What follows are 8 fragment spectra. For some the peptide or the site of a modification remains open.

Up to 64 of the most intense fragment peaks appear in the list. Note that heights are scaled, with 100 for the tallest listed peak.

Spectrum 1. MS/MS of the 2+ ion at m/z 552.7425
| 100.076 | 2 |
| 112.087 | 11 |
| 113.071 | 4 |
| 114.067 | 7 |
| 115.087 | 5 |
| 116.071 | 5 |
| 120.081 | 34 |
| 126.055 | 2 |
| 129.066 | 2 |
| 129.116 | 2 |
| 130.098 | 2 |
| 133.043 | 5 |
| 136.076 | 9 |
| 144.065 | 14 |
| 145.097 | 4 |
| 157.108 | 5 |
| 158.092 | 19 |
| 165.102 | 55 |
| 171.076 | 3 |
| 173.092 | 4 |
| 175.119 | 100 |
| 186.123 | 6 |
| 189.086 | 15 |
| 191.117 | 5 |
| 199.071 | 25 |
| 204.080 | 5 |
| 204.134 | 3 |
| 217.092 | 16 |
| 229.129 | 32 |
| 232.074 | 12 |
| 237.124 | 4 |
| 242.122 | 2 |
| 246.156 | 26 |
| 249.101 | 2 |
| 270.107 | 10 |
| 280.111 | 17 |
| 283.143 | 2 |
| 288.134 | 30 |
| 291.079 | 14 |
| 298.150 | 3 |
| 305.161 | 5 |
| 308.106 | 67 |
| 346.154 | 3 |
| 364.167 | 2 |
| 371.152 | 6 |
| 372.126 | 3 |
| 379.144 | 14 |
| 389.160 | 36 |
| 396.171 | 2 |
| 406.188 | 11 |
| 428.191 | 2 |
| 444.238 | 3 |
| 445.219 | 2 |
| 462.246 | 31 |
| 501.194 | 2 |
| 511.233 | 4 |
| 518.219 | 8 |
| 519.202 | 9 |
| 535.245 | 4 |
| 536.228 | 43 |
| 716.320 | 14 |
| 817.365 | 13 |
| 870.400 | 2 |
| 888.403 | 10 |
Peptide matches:
- DTATYFC[Carbamidomethyl]AR	99%
Calculated mass: 1103.4706 Da; Observed mass: 1103.470 Da; Cleavage: one end was not made by the enzyme; Order not fixed by the main ion series: D1-T2, Y5-F6
Assigned peaks: 112.087: immonium R-NH3, 120.081: immonium F, 133.043: immonium C(cam), 136.076: immonium Y, 145.097: int. TA-CO, 157.108: y1-H2O, 158.092: y1-NH3, 173.092: int. TA, 175.119: y1, 189.086: a2, 199.071: b2-H2O, 204.080: int. C[Carbamidomethyl]A-CO, 229.129: y2-NH3, 232.074: int. C[Carbamidomethyl]A, 246.156: y2, 270.107: b3-H2O, 280.111: int. FC[Carbamidomethyl]-CO, 308.106: int. FC[Carbamidomethyl], 371.152: b4-H2O, 379.144: int. FC[Carbamidomethyl]A, 406.188: y3, 535.245: y4-H2O, 536.228: y4-NH3, 716.320: y5, 817.365: y6, 870.400: y7-H2O, 888.403: y7

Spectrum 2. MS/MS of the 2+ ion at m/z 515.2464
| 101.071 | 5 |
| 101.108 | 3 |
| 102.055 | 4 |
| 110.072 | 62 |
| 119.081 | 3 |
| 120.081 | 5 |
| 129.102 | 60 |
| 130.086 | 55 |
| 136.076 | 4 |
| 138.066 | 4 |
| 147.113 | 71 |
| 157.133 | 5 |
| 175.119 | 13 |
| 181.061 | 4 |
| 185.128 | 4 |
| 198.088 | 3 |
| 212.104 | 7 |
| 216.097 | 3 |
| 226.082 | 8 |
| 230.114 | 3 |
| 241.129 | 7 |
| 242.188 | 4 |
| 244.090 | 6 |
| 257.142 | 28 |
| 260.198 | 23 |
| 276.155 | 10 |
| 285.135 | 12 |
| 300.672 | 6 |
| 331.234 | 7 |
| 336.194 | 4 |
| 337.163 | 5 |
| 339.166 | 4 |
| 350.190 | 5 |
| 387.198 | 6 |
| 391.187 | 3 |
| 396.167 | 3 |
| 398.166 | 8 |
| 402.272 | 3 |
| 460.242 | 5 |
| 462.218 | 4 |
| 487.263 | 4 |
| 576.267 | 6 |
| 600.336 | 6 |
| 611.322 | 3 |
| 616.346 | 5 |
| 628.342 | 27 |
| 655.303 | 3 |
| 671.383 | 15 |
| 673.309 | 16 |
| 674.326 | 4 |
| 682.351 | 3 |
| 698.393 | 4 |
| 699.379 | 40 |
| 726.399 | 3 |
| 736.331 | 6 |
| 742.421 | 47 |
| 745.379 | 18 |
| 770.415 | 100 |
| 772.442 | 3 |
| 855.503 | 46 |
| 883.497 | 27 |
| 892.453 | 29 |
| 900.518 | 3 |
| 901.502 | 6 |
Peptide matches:
- QDLPNADEK	99%
Calculated mass: 1028.4775 Da; Taxon: Rattus norvegicus; Observed mass: 1028.478 Da; Order not fixed by the main ion series: Q1-D2
Assigned peaks: 101.071: a1, 101.108: immonium K, 102.055: immonium E, 129.102: y1-H2O, 130.086: y1-NH3, 147.113: y1, 216.097: a2, 226.082: b2-H2O, 244.090: b2, 276.155: y2, 337.163: y6^2+, 339.166: b3-H2O, 391.187: y3, 398.166: int. PNAD, 462.218: y4, 576.267: y5, 655.303: y6-H2O, 673.309: y6, 736.331: b7-H2O

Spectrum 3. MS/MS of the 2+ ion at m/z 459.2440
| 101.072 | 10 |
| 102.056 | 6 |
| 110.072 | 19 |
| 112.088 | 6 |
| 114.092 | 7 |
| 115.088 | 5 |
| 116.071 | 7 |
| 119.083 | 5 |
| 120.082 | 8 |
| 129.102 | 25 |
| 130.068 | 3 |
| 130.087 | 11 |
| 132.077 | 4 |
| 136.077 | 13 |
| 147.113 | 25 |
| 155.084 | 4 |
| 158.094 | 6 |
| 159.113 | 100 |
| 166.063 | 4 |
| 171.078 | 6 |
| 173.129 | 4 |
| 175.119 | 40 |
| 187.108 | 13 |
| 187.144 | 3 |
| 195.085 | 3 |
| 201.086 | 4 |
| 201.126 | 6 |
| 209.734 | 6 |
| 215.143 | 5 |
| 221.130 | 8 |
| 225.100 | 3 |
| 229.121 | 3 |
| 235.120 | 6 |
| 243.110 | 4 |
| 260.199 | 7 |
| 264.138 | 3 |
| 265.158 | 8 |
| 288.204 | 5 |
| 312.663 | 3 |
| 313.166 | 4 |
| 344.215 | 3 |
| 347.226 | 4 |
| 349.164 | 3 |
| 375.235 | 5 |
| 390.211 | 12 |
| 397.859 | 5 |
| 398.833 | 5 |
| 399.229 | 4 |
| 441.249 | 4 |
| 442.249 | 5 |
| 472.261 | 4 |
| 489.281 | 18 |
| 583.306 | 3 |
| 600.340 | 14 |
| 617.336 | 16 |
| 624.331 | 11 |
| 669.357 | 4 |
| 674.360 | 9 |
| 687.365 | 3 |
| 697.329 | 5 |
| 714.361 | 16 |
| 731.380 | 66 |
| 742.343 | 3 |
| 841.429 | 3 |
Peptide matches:
- SVNQNSIR	99%
Calculated mass: 916.4726 Da; Taxon: Rattus norvegicus; Observed mass: 916.473 Da; Cleavage: one end was not made by the enzyme; Order not fixed by the main ion series: S1-V2
Assigned peaks: 101.072: immonium Q, 112.088: immonium R-NH3, 158.094: y1-NH3, 159.113: a2, 173.129: int. SI-CO, 175.119: y1, 187.108: b2, 201.126: int. SI, 243.110: int. NQ, 288.204: y2, 375.235: y3, 489.281: y4, 617.336: y5, 714.361: y6-NH3, 731.380: y6

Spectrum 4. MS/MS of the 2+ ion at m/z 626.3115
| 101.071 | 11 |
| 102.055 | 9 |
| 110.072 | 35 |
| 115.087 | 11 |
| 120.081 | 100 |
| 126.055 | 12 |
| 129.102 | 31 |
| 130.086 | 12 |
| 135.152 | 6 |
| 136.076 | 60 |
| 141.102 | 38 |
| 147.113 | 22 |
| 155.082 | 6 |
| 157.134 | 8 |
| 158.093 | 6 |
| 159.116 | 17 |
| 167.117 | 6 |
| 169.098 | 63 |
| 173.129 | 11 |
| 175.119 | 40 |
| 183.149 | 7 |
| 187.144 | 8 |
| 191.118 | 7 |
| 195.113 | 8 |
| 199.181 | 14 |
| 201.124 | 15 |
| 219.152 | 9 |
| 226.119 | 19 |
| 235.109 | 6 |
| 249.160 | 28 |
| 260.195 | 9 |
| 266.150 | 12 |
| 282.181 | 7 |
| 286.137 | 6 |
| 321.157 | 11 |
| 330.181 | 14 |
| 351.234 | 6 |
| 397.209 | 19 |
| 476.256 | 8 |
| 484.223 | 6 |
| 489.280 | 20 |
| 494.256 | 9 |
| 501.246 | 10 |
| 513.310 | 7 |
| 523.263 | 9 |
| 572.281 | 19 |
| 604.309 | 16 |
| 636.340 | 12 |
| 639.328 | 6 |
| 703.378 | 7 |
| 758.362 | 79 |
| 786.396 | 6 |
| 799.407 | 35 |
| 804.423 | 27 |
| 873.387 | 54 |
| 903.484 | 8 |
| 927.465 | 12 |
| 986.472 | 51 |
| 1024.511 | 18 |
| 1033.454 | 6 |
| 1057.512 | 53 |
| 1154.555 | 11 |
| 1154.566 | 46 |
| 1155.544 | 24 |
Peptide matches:
- PPAIDWAYYR	99%
Calculated mass: 1250.6084 Da; Observed mass: 1250.608 Da; Order not fixed by the main ion series: none
Assigned peaks: 136.076: immonium Y, 158.093: y1-NH3, 167.117: a2, 175.119: y1, 195.113: b2, 266.150: b3, 282.181: int. PAI, 321.157: y2-NH3, 397.209: int. PAID, 476.256: b5-H2O, 484.223: y3-NH3, 494.256: b5, 501.246: y3, 572.281: y4, 758.362: y5, 873.387: y6, 986.472: y7, 1057.512: y8, 1154.566: y9

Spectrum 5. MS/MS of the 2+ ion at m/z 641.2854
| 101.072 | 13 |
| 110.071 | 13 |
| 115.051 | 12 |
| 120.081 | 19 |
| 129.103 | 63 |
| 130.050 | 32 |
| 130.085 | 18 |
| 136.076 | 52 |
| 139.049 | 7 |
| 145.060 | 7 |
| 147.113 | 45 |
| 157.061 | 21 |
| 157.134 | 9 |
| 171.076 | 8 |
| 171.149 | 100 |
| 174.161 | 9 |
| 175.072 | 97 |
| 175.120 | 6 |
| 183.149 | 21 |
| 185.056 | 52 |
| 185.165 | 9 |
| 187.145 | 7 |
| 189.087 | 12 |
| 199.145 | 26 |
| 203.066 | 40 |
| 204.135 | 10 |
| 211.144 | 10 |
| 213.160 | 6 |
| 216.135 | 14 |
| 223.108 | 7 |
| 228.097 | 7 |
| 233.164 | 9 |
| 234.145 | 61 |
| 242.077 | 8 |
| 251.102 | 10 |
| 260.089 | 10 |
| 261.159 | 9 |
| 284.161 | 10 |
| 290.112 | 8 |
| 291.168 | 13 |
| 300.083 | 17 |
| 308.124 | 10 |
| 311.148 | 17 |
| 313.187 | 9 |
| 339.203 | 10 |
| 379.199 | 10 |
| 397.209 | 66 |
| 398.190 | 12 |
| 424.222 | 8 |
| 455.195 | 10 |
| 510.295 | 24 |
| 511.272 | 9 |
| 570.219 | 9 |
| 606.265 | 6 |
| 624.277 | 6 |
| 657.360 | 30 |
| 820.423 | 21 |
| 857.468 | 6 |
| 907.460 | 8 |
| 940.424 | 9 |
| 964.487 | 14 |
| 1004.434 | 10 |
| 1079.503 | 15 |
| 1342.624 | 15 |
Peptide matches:
- DSDGSYFIYSK	99%
Calculated mass: 1280.5561 Da; Observed mass: 1280.556 Da; Cleavage: one end was not made by the enzyme; Order not fixed by the main ion series: D1-S2
Assigned peaks: 120.081: immonium F, 129.103: y1-H2O, 130.085: y1-NH3, 136.076: immonium Y, 145.060: int. GS, 147.113: y1, 175.072: a2, 185.056: b2-H2O, 203.066: b2, 216.135: y2-H2O, 223.108: int. SY-CO, 233.164: int. FI-CO, 234.145: y2, 242.077: int. SDG-H2O, 251.102: int. SY, 260.089: int. SDG, 261.159: int. FI, 290.112: int. GSY-H2O, 300.083: b3-H2O, 308.124: int. GSY, 379.199: y3-H2O, 397.209: y3, 424.222: int. YFI, 455.195: int. GSYF, 510.295: y4, 657.360: y5, 820.423: y6, 907.460: y7, 964.487: y8, 1079.503: y9

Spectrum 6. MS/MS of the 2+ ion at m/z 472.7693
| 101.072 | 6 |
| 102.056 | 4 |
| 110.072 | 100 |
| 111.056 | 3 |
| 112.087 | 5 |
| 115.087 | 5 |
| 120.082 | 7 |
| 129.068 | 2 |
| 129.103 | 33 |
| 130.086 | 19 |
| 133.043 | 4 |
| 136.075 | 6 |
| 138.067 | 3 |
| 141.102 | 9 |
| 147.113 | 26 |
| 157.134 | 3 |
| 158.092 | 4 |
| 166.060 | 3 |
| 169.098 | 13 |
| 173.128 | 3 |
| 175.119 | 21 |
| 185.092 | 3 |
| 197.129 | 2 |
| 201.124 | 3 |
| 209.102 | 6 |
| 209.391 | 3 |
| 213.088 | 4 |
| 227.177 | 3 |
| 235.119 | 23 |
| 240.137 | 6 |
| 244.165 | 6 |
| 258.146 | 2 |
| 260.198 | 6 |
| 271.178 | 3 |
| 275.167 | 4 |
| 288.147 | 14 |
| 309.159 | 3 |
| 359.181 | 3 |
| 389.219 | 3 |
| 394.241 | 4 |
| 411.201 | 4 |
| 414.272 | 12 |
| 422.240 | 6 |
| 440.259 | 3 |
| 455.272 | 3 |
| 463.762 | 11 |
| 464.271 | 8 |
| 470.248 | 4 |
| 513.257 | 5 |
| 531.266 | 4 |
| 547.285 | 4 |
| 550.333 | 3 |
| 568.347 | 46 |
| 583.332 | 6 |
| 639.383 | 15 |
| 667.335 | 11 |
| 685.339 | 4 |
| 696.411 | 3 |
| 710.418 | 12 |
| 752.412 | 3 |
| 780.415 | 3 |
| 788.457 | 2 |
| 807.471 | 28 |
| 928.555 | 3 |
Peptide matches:
- HPAAPGPGLK	99%
Calculated mass: 943.5240 Da; Taxon: Rattus norvegicus; Observed mass: 943.524 Da; Cleavage: one end was not made by the enzyme; Order not fixed by the main ion series: P5-G6, P7-G8
Assigned peaks: 110.072: immonium H, 129.103: y1-H2O, 130.086: y1-NH3, 141.102: int. PA-CO, 147.113: y1, 169.098: int. PA, 235.119: b2, 240.137: int. PAA, 260.198: y2, 288.147: b3-H2O, 359.181: b4-H2O, 414.272: y4, 422.240: int. PGPGL, 463.762: parent-H2O^2+, 513.257: b6-H2O, 531.266: b6, 568.347: y6, 639.383: y7, 667.335: b8-H2O, 685.339: b8, 710.418: y8, 780.415: b9-H2O, 807.471: y9

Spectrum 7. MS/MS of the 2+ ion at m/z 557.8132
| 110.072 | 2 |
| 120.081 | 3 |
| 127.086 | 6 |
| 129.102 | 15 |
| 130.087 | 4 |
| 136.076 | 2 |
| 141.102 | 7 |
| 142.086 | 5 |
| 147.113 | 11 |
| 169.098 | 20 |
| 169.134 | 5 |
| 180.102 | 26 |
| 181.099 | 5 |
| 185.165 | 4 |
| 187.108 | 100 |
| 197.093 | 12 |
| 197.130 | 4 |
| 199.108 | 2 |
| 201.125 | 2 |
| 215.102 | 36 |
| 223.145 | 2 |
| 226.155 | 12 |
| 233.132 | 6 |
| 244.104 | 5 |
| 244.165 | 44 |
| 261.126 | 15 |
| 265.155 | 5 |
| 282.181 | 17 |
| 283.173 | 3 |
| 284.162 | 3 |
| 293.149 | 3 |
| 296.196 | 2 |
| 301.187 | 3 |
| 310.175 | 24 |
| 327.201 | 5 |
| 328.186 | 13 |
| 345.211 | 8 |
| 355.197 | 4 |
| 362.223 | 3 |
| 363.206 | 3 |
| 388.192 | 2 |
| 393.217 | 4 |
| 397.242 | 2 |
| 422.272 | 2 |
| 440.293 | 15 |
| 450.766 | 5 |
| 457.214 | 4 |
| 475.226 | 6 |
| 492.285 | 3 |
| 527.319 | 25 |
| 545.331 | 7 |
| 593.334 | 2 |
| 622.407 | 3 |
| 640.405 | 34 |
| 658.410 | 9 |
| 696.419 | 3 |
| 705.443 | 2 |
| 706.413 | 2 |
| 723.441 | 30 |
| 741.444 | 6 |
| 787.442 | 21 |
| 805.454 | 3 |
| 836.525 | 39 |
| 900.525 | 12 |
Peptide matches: unknown
Observed mass: 1113.612 Da

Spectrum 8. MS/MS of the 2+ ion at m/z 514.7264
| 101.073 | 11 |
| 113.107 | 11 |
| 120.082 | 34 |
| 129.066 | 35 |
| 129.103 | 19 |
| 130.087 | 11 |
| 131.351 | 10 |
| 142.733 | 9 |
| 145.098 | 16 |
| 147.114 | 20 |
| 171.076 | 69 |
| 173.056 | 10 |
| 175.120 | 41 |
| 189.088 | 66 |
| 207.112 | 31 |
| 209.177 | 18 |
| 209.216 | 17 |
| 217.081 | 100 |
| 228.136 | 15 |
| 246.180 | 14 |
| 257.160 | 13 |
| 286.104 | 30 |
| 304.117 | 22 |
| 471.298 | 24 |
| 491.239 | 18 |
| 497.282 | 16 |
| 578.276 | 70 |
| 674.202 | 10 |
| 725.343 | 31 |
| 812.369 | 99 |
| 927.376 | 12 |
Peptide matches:
- TDSFSCNVR	99%
Calculated mass: 1027.4393 Da; Observed mass: 1027.438 Da; Order not fixed by the main ion series: T1-D2, C6-V8
Assigned peaks: 120.082: immonium F, 175.120: y1, 189.088: a2, 217.081: b2, 257.160: y2-NH3, 286.104: b3-H2O, 304.117: b3, 491.239: y4, 578.276: y5, 725.343: y6, 812.369: y7

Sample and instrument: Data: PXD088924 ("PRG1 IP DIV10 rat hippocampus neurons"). The sample under study is from Rattus norvegicus. Protein cleavage by trypsin. Instrument of acquisition: Q Exactive HF-X. Where isotope peaks gave a fragment's charge, it was converted to its singly charged m/z.